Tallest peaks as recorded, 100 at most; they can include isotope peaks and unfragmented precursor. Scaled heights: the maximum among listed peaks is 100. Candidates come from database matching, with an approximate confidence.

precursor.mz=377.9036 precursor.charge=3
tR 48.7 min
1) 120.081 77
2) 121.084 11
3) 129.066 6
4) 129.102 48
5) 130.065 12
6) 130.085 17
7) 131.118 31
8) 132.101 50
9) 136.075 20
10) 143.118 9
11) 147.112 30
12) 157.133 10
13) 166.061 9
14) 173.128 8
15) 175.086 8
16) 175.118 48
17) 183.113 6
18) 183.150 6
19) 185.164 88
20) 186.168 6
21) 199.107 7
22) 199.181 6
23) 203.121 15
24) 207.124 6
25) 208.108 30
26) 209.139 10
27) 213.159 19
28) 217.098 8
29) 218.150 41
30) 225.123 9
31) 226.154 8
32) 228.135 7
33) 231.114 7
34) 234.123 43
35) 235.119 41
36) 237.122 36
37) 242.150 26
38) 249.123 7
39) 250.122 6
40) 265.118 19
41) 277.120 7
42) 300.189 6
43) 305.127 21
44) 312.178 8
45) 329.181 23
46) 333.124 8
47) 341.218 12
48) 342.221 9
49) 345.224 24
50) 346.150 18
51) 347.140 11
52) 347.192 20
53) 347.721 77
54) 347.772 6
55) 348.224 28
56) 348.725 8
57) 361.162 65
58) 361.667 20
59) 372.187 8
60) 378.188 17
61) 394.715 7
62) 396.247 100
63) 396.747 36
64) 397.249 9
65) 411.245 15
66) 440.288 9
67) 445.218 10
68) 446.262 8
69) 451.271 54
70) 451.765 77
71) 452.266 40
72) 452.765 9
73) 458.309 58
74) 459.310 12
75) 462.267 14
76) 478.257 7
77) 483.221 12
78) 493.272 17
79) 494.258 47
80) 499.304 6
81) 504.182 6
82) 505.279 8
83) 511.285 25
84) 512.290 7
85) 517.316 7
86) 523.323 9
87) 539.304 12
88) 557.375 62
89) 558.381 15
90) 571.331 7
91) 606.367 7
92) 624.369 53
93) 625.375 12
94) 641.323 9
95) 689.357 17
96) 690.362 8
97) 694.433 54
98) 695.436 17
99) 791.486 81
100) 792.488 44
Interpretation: VLQPHVIAVR
Certainty: confident, 99%
Next best: none in contention
PTMs: none; Error: -3.0 ppm; Bond coverage: 7 of 9; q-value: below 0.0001; Neutral mass: 1130.689 Da
Annotation: 396.247 is y7++; 185.164 is a2; 791.486 is y7; 451.765 is y8-NH3++; 347.721 is y6++; 557.375 is y5; 458.309 is y4; 694.433 is y6; 175.118 is y1; 792.488 is y7 13C; 452.266 is y8-NH3++ 13C; 396.747 is y7++ 13C; 348.224 is y6++ 13C; 345.224 is y3; 213.159 is b2; 695.436 is y6 13C; 558.381 is y5 13C; 459.310 is y4 13C; 341.218 is b3; 397.249 is y7++ 13C2; 452.765 is y8-NH3++ 13C2; 348.725 is y6++ 13C2; 186.168 is a2 13C

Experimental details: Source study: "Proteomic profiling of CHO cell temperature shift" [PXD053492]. Material from Cricetulus griseus was analysed. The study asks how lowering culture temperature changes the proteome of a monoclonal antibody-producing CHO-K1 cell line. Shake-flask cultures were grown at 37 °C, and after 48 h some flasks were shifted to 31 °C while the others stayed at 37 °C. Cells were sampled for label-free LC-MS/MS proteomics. The sample: strain: CHO-K1 (monoclonal antibody producing); material: cells; medium: SFM-II; treatment: 37 °C (no shift). Digestion enzyme: trypsin. Fragmentation was carried out by HCD, with Orbitrap Eclipse as the instrument.